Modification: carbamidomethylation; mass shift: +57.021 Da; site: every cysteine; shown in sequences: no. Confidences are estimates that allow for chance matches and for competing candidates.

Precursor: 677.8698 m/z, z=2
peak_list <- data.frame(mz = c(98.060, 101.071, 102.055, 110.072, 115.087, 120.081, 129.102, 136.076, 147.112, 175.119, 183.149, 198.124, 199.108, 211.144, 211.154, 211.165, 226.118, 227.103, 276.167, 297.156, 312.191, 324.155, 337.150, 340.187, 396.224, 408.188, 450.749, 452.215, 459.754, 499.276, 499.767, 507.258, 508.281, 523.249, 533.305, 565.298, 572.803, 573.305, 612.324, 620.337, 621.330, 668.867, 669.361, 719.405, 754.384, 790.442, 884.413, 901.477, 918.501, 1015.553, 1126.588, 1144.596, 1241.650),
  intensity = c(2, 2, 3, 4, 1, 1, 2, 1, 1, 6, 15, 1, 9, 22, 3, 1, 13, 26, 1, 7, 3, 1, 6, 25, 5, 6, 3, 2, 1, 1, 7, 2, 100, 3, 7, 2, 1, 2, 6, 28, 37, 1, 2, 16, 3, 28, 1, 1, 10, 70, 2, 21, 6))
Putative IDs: {"IPEPQAVSGTVTR": "99%"}
PTMs: none; Molecular formula: C58H99N17O20; Monoisotopic mass: 1353.7252 Da; Precursor error: -0.1 ppm; Protein's organism: Cupriavidus necator; Precursor neutral mass: 1353.725 Da; Order not shown by the fragments: G9-V11
Explained peaks:
mz,ion
101.07,Imm-Q
102.06,Imm-E
175.12,y1
183.15,a2
198.12,internal PQ-CO
199.11,internal PE-CO
211.14,b2
226.12,internal PQ
227.10,internal PE
276.17,y2
297.16,internal PQA
312.19,a3
324.16,internal PEP
340.19,b3
396.22,internal PQAV
450.75,y9-H2O²⁺
452.22,internal PEPQ
459.75,y9²⁺
499.28,y10-H2O²⁺
499.77,y10-NH3²⁺
508.28,y10²⁺
523.25,internal PEPQA
533.31,y5
565.30,b5
572.80,y11²⁺
612.32,y12-H2O²⁺
620.34,y6
621.33,y12²⁺
668.87,p-H2O²⁺
669.36,p-NH3²⁺
719.41,y7
790.44,y8
901.48,y9-NH3
918.50,y9
1015.55,y10
1126.59,y11-H2O
1144.60,y11
1241.65,y12

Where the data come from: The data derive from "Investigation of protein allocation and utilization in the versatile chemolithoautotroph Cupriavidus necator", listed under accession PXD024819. Species sampled: Cupriavidus necator H16. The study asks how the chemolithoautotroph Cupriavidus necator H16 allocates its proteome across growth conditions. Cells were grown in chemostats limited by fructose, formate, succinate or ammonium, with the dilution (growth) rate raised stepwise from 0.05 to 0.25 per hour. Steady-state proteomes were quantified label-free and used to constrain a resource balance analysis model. Recorded for this sample: strain: H16 (DSM 428); genome: GCA_000009285.2; material: whole cells; setting: chemostat steady state; medium: minimal medium, ammonium limitation (fructose carbon source); dilution rate: 0.20 per hour. The digestion used trypsin. Instrument: Q Exactive HF, HCD.